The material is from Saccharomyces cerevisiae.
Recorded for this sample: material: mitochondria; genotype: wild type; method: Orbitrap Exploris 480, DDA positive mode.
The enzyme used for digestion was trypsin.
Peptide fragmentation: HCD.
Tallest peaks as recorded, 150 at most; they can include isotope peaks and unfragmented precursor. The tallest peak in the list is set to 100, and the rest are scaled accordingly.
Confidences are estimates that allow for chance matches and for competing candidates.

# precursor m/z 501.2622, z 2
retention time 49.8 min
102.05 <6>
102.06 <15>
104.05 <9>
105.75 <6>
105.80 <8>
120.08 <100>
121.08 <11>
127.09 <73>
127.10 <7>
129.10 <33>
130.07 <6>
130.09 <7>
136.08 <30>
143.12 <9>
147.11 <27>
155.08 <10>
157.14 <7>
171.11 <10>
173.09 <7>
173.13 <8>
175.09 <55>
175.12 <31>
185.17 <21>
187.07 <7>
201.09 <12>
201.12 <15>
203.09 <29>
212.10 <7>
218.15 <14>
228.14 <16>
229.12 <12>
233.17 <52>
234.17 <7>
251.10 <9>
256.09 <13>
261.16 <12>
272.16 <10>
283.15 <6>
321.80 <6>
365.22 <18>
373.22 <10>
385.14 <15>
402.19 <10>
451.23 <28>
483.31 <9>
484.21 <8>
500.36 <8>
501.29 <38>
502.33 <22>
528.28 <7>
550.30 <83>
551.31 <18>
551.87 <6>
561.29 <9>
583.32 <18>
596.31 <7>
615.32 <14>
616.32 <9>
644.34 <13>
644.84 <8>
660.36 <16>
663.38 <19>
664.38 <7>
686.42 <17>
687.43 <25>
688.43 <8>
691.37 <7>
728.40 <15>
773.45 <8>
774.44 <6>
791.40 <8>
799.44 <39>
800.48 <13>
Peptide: AMALSYFAK, 99%
PTMs: none
Chemical formula: C47H72N10O12S
Monoisotopic mass: 1000.5052 Da
Error: +4.6 ppm
Intensity explained: 35%
Bonds covered: 7 of 8
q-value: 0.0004
Taxon: Saccharomyces cerevisiae
Neutral mass: 1000.510 Da
Residues whose order the peaks leave open: A1-M2
Ions assigned: 104.05 [M immonium], 120.08 [F immonium], 121.08 [F immonium 13C], 129.10 [y1-18], 130.09 [y1-17], 136.08 [Y immonium], 147.11 [y1], 175.09 [a2], 201.12 [y2-17], 203.09 [b2], 218.15 [y2], 272.16 [int ALS], 365.22 [y3], 528.28 [y4], 615.32 [y5], 616.32 [y5 13C], 728.40 [y6], 799.44 [y7]